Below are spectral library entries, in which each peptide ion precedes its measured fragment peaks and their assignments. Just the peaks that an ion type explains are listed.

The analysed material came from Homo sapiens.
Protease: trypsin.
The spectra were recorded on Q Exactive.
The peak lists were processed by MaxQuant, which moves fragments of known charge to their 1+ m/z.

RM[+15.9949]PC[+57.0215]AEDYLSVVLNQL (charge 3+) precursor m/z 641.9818
BEGIN PEAKS
136.076|1.000 imm Y
242.150|0.060 y2-H2O
243.132|0.060 y2-NH3
268.164|0.030 SVV-H2O internal
281.117|0.041 b4^2+
286.175|0.189 SVV internal
327.202|0.091 VLN internal
356.193|0.105 y3-H2O
374.203|0.049 y3
399.258|0.032 LSVV internal
438.673|0.045 b7^2+
520.202|0.042 b8^2+
561.225|0.052 b4
576.743|0.044 b9^2+
632.262|0.119 b5
761.303|0.040 b6
812.338|0.248 b7-CH4SO
876.334|0.422 b7
975.400|0.055 b8-CH4SO
1039.400|0.316 b8
1221.490|0.076 b10-H2O
END PEAKS
Certainty: highly likely
Competing matches: RMP[+15.9949]C[+57.0215]AEDYLSVVLNQL (less likely)